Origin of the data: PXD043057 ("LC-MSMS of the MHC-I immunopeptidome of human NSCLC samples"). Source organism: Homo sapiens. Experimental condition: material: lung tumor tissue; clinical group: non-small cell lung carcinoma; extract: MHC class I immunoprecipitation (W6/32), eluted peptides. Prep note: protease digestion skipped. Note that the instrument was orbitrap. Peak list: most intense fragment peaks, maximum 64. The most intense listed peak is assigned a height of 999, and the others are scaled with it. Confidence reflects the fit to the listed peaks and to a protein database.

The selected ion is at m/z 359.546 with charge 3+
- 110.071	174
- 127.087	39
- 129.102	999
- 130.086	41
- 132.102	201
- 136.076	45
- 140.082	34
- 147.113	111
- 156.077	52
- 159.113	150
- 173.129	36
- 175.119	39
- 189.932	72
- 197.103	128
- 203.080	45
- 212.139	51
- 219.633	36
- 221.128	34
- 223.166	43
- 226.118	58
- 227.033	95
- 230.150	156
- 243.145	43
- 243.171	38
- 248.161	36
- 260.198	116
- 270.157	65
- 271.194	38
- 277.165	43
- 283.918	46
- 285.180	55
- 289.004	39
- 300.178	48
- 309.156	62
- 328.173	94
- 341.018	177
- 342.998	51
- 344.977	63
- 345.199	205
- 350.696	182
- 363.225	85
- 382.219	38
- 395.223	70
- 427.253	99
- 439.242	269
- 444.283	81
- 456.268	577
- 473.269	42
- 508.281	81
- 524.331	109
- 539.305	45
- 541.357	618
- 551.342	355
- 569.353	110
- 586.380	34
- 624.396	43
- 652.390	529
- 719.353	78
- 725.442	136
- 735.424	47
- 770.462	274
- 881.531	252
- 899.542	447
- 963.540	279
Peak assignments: [(132.102, "y1"), (156.077, "b3-NH3++"), (197.103, "b2-NH3"), (219.633, "b4-H2O++"), (243.171, "y2-NH3"), (260.198, "y2"), (285.180, "b5++"), (300.178, "a3"), (328.173, "b3"), (439.242, "b4-NH3"), (444.283, "y4-CH4SO"), (456.268, "b4"), (473.269, "b8++"), (508.281, "y4"), (541.357, "a5"), (551.342, "b5-H2O"), (569.353, "b5"), (652.390, "b6-CH4SO"), (881.531, "b8-CH4SO")]
Possible peptides:
* GRNKIM[Oxidation]TKL [confident, 99%]
Modifications: oxidation on M6 | Elemental formula: C45H85N15O13S | Explained intensity: 42% | Cleavages seen: 5 of 8 | Protein: Mast cell carboxypeptidase A (CPA3, P15088) | Location: 198-206 | Taxon: Homo sapiens | Neutral mass: 1075.616 Da